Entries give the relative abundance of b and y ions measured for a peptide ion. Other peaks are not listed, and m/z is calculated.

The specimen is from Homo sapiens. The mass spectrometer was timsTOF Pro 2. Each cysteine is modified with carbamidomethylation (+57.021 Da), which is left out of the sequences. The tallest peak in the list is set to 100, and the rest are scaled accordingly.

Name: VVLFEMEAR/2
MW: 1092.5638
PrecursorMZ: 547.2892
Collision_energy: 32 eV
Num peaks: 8
246.156 51 y2
312.228 17 b3
375.199 61 y3
506.239 71 y4
635.282 55 y5
782.350 100 y6
895.434 59 y7
994.503 35 y8

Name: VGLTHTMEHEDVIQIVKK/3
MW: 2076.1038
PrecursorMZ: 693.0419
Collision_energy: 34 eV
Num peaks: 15
275.208 23 y2
374.276 36 y3
487.360 73 y4
568.264 46 b10++
615.419 36 y5
625.777 84 b11++
669.375 41 y11++
675.311 27 b12++
785.419 20 y13++
795.883 100 b14++
827.571 77 y7
869.419 18 b8
904.472 18 y15++
989.525 70 y17++
1071.641 79 y9

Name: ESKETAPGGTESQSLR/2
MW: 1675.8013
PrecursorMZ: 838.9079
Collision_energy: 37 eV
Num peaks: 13
375.235 13 y3
474.219 100 b4
575.267 33 b5
590.326 64 y5
646.304 88 b6
719.368 44 y6
877.437 45 y8
934.459 41 y9
1031.512 85 y10
1087.490 64 b11
1102.549 77 y11
1203.596 28 y12
1332.639 15 y13

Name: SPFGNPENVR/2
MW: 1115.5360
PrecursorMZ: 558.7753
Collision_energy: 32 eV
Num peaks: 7
389.182 100 b4
503.225 76 b5
517.273 33 y4
614.326 28 y5
785.390 66 y7
932.458 49 y8
1029.511 19 y9

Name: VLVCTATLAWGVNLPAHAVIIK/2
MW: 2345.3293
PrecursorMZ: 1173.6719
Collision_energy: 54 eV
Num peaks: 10
260.197 100 y2
373.281 39 y3
472.349 49 y4
680.445 43 y6
848.535 45 y8
1174.731 84 y11
1231.752 61 y12
1417.831 76 y13
1488.869 43 y14
1601.953 43 y15

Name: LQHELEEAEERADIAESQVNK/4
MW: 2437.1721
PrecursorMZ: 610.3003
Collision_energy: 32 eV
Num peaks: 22
261.156 56 y2
360.224 42 y3
375.693 100 b6++
379.209 69 b3
475.733 58 b8++
488.283 23 y4
508.251 60 b4
575.315 43 y5
615.826 68 y11++
621.336 47 b5
680.347 22 y12++
682.826 56 b11++
704.357 40 y6
744.868 58 y13++
750.378 58 b6
775.394 61 y7
775.858 76 b13++
879.421 43 b7
932.440 51 b16++
950.458 13 b8
975.956 61 b17++
1079.500 46 b9

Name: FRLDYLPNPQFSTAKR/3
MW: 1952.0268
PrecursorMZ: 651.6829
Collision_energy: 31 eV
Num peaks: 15
453.248 100 b7++
467.759 85 y8++
532.288 30 b4
558.795 85 b9++
562.331 52 y5
573.307 72 y10++
695.351 11 b5
696.359 24 b11++
709.399 48 y6
808.435 75 b6
837.458 39 y7
934.510 47 y8
1019.531 31 b8
1145.606 27 y10
1244.642 11 b10